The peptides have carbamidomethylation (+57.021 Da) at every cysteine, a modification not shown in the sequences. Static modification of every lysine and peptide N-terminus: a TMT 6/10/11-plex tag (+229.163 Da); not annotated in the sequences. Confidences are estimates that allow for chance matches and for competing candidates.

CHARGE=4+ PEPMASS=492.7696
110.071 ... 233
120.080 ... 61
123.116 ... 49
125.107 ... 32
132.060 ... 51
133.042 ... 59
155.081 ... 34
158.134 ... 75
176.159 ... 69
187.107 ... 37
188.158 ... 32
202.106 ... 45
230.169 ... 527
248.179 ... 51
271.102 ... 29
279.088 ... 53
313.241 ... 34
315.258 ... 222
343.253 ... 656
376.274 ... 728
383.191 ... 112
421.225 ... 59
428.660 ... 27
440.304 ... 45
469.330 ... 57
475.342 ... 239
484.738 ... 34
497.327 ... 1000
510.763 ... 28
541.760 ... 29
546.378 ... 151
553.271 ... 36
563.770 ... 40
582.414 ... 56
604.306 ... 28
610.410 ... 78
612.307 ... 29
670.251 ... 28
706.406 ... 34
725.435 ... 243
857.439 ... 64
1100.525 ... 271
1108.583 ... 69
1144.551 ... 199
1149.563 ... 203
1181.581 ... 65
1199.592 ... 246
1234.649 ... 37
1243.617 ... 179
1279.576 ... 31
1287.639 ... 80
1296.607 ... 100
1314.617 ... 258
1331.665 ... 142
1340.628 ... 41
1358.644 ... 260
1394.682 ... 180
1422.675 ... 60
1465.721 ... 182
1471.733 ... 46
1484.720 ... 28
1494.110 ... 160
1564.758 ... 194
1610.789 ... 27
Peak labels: 376.274 y1, 475.342 y2, 546.378 y3, 706.406 y4, 1144.551 y8, 1243.617 y9, 1358.644 y10, 1471.733 y11, 343.253 b1, 440.304 b2, 497.327 b3, 610.410 b4, 725.435 b5, 1149.563 b9, 1422.675 b11, 484.738 y6-H2O 2+, 563.770 y8-H2O 2+, 1340.628 y10-H2O, 315.258 a1, 469.330 a3, 582.414 a4, 1394.682 a11, 155.081 PG internal, 383.191 PGID internal, 133.042 immonium C(cam), 230.169 tag ion
Peptide: IPGIDVTGELCAVK plus a calcium ion in place of two protons (+37.947 Da), site not determined [fairly high]
Protein match: Tudor domain-containing protein (NEMVEDRAFT_v1g246510, A7SP53)
Residues: 1301-1314

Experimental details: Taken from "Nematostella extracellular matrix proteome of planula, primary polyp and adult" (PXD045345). In terms of species, the sample is from Nematostella vectensis. Sample conditions: material: decellularized mesoglea (extracellular matrix). Peptides were produced with trypsin as the protease. Analysis was carried out on Q Exactive.